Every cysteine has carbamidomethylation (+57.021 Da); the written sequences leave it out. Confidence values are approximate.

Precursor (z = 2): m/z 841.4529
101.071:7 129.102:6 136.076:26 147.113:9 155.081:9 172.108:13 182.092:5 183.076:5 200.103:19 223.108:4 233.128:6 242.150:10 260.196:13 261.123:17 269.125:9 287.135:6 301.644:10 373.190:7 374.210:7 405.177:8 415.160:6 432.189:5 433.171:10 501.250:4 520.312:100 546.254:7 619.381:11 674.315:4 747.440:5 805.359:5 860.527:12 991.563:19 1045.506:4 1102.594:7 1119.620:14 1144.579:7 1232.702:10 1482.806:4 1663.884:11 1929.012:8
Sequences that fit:
1. QASYLQMLQVPYIK	0.99
Modifications: none
Share of listed intensity explained: 88%
Backbone bonds with an ion: 11 of 13
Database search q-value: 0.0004
From protein: coagulation factor Xa (f10.L, Q6PAG2)
Protein's organism: Xenopus laevis
Observed mass: 1680.891 Da
Order not shown by the fragments: Q1-A2, P11-Y12
Fragment assignments:
147.113,y1
260.196,y2
520.312,y4
619.381,y5
747.440,y6
860.527,y7
991.563,y8
1119.620,y9
1232.702,y10
1482.806,y12
200.103,b2
287.135,b3
129.102,y1-H2O
1102.594,y9-NH3
182.092,b2-H2O
183.076,b2-NH3
269.125,b3-H2O
432.189,b4-H2O
433.171,b4-NH3
546.254,b5-NH3
674.315,b6-NH3
805.359,b7-NH3
1045.506,b9-H2O
1144.579,b10-H2O
101.071,a1
172.108,a2
233.128,internal-PY-CO
242.150,internal-LQ
261.123,internal-PY
373.190,internal-LQM
374.210,internal-PYI
501.250,internal-QMLQ
136.076,immonium Y

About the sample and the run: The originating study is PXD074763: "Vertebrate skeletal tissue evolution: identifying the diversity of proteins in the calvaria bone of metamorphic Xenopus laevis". The biological material was derived from Xenopus laevis. Experimental condition: material: calvaria bone (frontoparietal); time: stage NF60 (metamorphic tadpole). Protease for the digest: trypsin. The measurements were made on Q Exactive HF-X. The peak lists were processed by MaxQuant, which moves fragments of known charge to their 1+ m/z.